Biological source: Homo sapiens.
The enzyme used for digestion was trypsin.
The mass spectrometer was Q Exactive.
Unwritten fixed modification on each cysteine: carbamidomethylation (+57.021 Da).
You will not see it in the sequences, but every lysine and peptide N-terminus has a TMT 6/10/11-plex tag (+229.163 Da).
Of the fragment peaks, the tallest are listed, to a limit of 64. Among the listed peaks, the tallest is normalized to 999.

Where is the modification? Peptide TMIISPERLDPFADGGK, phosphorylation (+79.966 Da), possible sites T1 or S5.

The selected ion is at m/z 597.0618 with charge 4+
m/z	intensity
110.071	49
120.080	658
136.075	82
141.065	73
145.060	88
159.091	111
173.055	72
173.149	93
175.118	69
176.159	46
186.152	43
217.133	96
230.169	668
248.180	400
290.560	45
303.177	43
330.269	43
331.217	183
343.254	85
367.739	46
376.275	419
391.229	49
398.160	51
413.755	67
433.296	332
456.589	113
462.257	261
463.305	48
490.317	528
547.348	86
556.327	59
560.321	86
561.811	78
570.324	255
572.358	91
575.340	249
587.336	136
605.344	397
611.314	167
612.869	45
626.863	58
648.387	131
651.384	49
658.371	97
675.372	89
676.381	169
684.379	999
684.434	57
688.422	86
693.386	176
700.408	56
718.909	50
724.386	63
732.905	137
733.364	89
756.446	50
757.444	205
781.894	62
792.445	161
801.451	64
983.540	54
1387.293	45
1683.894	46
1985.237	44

The modified site is S5, giving TMIIS[Phospho]PERLDPFADGGK. The observation of b1+ at 331.217, b2+ at 462.257 and b3+ at 575.340 is consistent with S5 and inconsistent with T1.

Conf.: firm
Peaks accounted for: 684.38: b10-H3PO4++, 230.17: intact tag, 120.08: immonium F, 490.32: y3+, 376.28: y1+, 605.34: y4+, 433.30: y2+, 462.26: b2+, 570.32: b8-H3PO4++, 575.34: b3+, 757.44: b5-H3PO4+, 331.22: b1+, 676.38: y5+, 611.31: internal-PERLD, 732.91: b11-H3PO4++, 587.34: y4-H2O+, 658.37: y5-H2O+, 733.36: b10++, 145.06: internal-DG-CO, 688.42: b4+, 547.35: a3+, 173.06: internal-DG, 781.89: b11++, 626.86: b9-H3PO4++, 983.54: b7-H3PO4+, 303.18: y4++